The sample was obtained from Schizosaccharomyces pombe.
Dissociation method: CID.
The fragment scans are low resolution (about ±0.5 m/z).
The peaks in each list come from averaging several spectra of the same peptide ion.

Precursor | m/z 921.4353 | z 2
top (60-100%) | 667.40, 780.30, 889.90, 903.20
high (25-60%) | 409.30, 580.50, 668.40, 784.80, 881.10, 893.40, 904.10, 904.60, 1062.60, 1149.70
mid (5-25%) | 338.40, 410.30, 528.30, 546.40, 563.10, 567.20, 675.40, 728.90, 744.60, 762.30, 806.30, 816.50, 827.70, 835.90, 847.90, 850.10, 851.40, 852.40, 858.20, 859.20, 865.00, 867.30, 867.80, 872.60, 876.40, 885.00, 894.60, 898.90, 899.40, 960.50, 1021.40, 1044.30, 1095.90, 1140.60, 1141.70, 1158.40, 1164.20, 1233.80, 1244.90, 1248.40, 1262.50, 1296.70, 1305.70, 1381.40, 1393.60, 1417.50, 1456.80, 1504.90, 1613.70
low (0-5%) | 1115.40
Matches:
- IGTNC(+57.02)M(+15.99)QQLLSGNAYR, 99%
Theoretical neutral mass: 1840.8560 Da; Intensity explained: 42%; Bonds covered: 11 of 15; From protein: ADP-ribosylation factor guanine nucleotide-exchange factor sec72 (sec72, Q9P7V5); Location: 1527-1542; Protein's organism: Schizosaccharomyces pombe; Stretches of unproven order: G2-N4, G12-N13, Y15-R16
What each peak is: y2 +YR 338.40 | y3 +A 409.30 | y5 +GN 580.50 | y6 +S 667.40 | y7 +L 780.30 | y8 +L 893.40 | y9 +Q 1021.40 | y10 +Q 1149.70 | y11 +M(+15.99) 1296.70 | y12 +C(+57.02) 1456.80 | y12^2+ 728.90 | y15^2+ +GTN 865.00 | b5 546.40 | b9 1062.60 | b11 +LS 1262.50 | b14 +GNA 1504.90 | y7-H2O 762.30 | y14-H2O^2+ 827.70 | b5-H2O 528.30 | b6-H2O 675.40 | y3 13C 410.30 | y6 13C 668.40